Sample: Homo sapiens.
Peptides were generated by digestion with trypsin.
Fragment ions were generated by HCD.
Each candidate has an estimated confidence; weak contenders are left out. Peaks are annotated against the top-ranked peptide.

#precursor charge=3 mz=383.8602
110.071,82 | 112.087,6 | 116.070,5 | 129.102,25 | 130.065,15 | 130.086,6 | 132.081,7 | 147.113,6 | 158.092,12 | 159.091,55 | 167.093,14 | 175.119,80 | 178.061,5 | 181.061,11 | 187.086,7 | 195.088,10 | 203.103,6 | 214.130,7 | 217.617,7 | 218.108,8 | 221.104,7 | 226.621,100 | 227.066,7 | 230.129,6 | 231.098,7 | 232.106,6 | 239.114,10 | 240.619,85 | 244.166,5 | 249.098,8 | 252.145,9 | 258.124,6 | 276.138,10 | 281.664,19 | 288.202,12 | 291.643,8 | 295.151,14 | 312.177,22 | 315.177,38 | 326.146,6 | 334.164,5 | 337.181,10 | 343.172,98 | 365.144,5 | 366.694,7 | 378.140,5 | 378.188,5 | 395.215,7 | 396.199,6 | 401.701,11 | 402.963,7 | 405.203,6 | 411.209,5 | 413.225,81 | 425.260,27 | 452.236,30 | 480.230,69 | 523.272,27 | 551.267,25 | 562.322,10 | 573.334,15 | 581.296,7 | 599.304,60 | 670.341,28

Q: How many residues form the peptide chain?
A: Residue count: 9.

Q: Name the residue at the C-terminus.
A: Arginine, written R.

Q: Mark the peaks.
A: 110.071 is Imm-H, 112.087 is Imm-R-NH3, 158.092 is y1-NH3, 159.091 is Imm-W, 175.119 is y1, 214.130 is b2, 221.104 is TH-H2O internal, 230.129 is AW-CO internal, 232.106 is b4-NH3^2, 239.114 is TH internal, 240.619 is b4^2, 258.124 is AW internal, 276.138 is b5^2, 291.643 is y4-NH3^2, 295.151 is y2-NH3, 312.177 is y2, 315.177 is a3, 326.146 is b3-NH3, 343.172 is b3, 378.188 is precursor-NH3^3, 395.215 is y3-H2O, 396.199 is y3-NH3, 413.225 is y3, 452.236 is a4, 480.230 is b4, 523.272 is a5, 551.267 is b5, 581.296 is y4-H2O, 599.304 is y4, 670.341 is y5

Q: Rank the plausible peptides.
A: RGEHAWTHR
Conf.: 0.99

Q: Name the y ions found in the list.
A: y1, y2, y3, y4 and y5.

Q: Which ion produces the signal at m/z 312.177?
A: Peak at m/z 312.177, assigned y2: the last 2 residues (HR), charge 1+.